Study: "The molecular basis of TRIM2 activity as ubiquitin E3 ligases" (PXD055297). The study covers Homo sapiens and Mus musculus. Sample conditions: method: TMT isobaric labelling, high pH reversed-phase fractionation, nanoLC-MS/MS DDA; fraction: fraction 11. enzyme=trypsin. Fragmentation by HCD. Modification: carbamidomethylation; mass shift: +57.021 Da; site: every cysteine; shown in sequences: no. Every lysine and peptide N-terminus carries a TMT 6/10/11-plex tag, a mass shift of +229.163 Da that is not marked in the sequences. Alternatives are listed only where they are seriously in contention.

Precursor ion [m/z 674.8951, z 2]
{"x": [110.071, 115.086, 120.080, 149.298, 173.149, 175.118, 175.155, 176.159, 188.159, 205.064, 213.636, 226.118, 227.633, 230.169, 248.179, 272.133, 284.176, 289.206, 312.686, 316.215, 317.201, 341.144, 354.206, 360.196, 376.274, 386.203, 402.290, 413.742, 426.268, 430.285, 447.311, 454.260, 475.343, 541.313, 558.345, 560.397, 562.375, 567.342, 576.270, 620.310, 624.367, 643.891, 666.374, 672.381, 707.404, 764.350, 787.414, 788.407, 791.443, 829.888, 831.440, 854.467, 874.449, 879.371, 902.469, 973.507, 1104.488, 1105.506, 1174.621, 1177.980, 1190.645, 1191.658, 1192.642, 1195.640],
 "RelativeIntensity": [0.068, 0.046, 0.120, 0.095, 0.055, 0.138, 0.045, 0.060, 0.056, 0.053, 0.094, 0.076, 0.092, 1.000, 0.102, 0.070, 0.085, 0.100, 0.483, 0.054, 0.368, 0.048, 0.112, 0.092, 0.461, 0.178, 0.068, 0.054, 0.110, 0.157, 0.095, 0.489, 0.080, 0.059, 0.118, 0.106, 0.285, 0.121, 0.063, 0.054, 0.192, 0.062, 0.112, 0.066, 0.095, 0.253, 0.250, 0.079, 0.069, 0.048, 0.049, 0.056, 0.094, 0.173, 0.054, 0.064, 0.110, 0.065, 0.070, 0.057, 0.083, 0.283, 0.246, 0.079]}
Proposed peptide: SLQNDSVK
Probability: 0.99
Modified residues: only the fixed ones | Precursor error: -0.5 ppm | Bond coverage: 7 of 7 | Observed mass: 1347.776 Da | Order not fixed by the main ion series: none
Identified fragments: 376.274 y1, 475.343 y2, 562.375 y3, 791.443 y5, 317.201 b1, 430.285 b2, 558.345 b3, 672.381 b4, 787.414 b5, 874.449 b6, 973.507 b7, 902.469 y6-NH3, 541.313 b3-NH3, 289.206 a1, 402.290 a2, 666.374 p-NH3++, 230.169 cleaved tag